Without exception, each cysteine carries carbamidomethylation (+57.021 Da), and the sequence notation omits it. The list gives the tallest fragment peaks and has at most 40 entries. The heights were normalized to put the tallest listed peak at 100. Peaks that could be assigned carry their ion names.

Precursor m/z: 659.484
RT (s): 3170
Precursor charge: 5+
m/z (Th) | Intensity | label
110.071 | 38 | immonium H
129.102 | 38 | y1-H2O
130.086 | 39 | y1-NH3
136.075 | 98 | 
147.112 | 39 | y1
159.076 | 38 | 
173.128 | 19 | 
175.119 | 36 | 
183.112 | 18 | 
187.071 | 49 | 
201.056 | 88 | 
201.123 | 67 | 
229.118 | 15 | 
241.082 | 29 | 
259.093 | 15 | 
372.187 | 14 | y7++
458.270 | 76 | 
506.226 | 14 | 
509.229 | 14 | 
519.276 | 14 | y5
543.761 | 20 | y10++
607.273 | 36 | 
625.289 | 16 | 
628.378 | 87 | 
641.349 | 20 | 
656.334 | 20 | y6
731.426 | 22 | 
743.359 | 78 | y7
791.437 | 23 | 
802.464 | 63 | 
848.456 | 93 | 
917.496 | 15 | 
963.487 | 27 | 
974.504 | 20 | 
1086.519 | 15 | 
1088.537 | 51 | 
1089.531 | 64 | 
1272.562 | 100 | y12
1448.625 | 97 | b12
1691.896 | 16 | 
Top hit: TTPHHHHVEENEEGEEEGEDEVSHGDVTK
Confidence: 90%
Other contenders: nothing close
Mods: none | Formula: C134H197N41O57 | Theoretical neutral mass: 3292.3777 Da | Cleavages seen: 7 of 28 | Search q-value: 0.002 | From protein: Moesin/ezrin/radixin homolog 1 (LOC412799, A0A7M7LRJ2) | Location: 472-500 | Species: Apis mellifera | Neutral mass: 3292.384 Da

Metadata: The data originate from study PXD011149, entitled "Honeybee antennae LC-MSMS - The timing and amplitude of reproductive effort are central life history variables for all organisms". The sample under study is from Apis mellifera. The digest was prepared with trypsin. Acquisition was done on Q Exactive.